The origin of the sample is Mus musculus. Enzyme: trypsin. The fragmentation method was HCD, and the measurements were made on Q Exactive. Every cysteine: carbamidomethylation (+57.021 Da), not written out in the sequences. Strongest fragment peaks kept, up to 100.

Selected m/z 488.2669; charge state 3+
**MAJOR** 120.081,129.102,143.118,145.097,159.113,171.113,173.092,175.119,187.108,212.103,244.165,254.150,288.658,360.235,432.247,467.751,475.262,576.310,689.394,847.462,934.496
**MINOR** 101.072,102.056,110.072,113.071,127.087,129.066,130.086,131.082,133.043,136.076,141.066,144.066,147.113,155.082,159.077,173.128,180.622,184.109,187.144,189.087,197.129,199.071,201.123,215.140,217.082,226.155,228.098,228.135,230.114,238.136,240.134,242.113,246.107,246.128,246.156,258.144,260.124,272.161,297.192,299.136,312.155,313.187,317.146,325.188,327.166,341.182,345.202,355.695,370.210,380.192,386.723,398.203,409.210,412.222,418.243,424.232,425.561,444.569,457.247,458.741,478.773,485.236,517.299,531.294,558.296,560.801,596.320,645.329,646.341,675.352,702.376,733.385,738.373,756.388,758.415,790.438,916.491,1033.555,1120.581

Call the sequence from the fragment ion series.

Precursor m/z 488.2669 at 3+ works out to 1461.779 Da neutral mass.

The y series is read from the C-terminus and starts from water plus a proton (19.018):
y1 175.119: +156.101 = R
y3 360.235: +185.116 = a gap (could be G + K, in either order)
y4 475.262: +115.027 = a mass that would fit D
y5 576.310: +101.048 = T
y6 689.394: +113.084 = L/I
y7 790.438: +101.044 = T
y8 847.462: +57.024 = G
y9 934.496: +87.034 = S
y10 1033.555: +99.059 = V
Interval from the last y ion to the full peptide (MH+): 429.23 = an unassigned stretch

b ladder from the N-terminus, baseline proton = 1.007:
b2 171.113: +170.106 = a gap (could be A + V, or G + L/I, in either order)
b3 272.161: +101.048 = T

Between the cleavages of b 272.161 and y 1033.555, by the precursor mass: 158.08 = a gap (could be A + S, or G + T, in either order)

Sequence with mass gaps: <170.106>T<158.08>VSGTLT<115.027><185.116>R. Mass does not tell L from I, so L stands for either.

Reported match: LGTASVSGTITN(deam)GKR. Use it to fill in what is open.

- LG: calculated 170.106, observed 170.106
- AS: calculated 158.069, observed 158.08
- N(deam): calculated 115.027, observed 115.027
- GK: calculated 185.116, observed 185.116
Whole peptide: calculated 1461.779 Da, measured 1461.779.

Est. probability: 0.99
Fragment matches: y5 at 576.31 | y9 at 934.50 | y4 at 475.26 | y3 at 360.24 | y1 at 175.12 | internal SV-CO at 159.11 | y6 at 689.39 | y8 at 847.46 | b2 at 171.11 | a3 at 244.17 | y9++ at 467.75 | internal TA at 173.09 | internal GTA-H2O at 212.10 | internal SV at 187.11 | internal TA-CO at 145.10 | y5++ at 288.66 | a2 at 143.12 | b3-H2O at 254.15 | internal TI at 215.14 | internal GT at 159.08 | b3 at 272.16 | y11++ at 560.80 | b9-H2O at 756.39 | y3++ at 180.62 | internal TI-CO at 187.14 | internal TN(deam) at 217.08 | y7 at 790.44 | internal TI-H2O at 197.13 | b4-H2O at 325.19 | internal TN(deam)-CO at 189.09 | internal ASV-H2O at 240.13 | y9-H2O at 916.49 | internal TAS-H2O at 242.11 | y9-H2O++ at 458.74 | internal SGT-H2O at 228.10 | y12++ at 596.32 | internal TN(deam)-H2O at 199.07 | y4++ at 238.14 | internal ASV at 258.14 | internal GT-CO at 131.08 | y10 at 1033.56 | internal GT-H2O at 141.07 | internal GTA at 230.11 | y5-H2O at 558.30 | internal TA-H2O at 155.08 | y6++ at 345.20 | internal TAS at 260.12 | y8++ at 424.23 | y14++ at 675.35 | internal GTAS at 317.15 | b5-H2O at 412.22 | internal SGT at 246.11 | y7-H2O++ at 386.72